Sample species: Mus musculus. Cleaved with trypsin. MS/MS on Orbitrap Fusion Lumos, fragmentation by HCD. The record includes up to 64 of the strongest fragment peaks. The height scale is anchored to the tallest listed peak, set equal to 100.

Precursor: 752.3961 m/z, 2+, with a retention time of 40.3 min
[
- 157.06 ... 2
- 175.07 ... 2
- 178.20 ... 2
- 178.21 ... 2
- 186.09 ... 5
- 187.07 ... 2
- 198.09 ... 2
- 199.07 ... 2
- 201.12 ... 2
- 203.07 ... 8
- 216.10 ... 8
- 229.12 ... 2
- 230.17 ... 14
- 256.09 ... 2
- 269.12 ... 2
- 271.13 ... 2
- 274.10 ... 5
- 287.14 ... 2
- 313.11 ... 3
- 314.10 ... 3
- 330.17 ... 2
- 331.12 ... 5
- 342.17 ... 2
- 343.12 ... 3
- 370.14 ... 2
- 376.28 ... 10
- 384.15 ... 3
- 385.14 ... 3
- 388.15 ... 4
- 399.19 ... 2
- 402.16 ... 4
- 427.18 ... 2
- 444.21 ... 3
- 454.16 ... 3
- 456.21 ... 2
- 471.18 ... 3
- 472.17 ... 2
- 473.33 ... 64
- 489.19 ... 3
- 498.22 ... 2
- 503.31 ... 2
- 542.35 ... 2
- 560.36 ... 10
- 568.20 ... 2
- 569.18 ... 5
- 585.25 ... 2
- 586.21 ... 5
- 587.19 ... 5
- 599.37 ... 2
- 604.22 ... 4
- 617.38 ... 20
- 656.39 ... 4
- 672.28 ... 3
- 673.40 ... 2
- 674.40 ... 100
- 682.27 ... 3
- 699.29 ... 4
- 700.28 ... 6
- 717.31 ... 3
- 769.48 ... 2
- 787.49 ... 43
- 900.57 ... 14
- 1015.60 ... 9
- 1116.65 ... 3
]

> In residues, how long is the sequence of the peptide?
13 amino acid residues.

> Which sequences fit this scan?
SDANTDLIGGSPK[+229.1629] (prob. 99%)

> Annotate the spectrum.
376.28 = y1 | 473.33 = y2 | 560.36 = y3 | 617.38 = y4 | 674.40 = y5 | 787.49 = y6 | 900.57 = y7 | 1015.60 = y8 | 1116.65 = y9 | 203.07 = b2 | 274.10 = b3 | 388.15 = b4 | 489.19 = b5 | 604.22 = b6 | 717.31 = b7 | 542.35 = y3-H2O | 599.37 = y4-H2O | 656.39 = y5-H2O | 769.48 = y6-H2O | 256.09 = b3-H2O | 370.14 = b4-H2O | 471.18 = b5-H2O | 472.17 = b5-NH3 | 586.21 = b6-H2O | 587.19 = b6-NH3 | 699.29 = b7-H2O | 700.28 = b7-NH3 | 175.07 = a2 | 186.09 = AN internal | 187.07 = DA internal | 198.09 = NT-H2O internal | 201.12 = DL-CO internal | 216.10 = NT internal | 229.12 = DL internal | 269.12 = ANT-H2O internal | 287.14 = ANT internal | 313.11 = NTD-H2O internal | 330.17 = TDL internal | 331.12 = NTD internal | 402.16 = DANT internal | 444.21 = NTDL internal | 230.17 = intact tag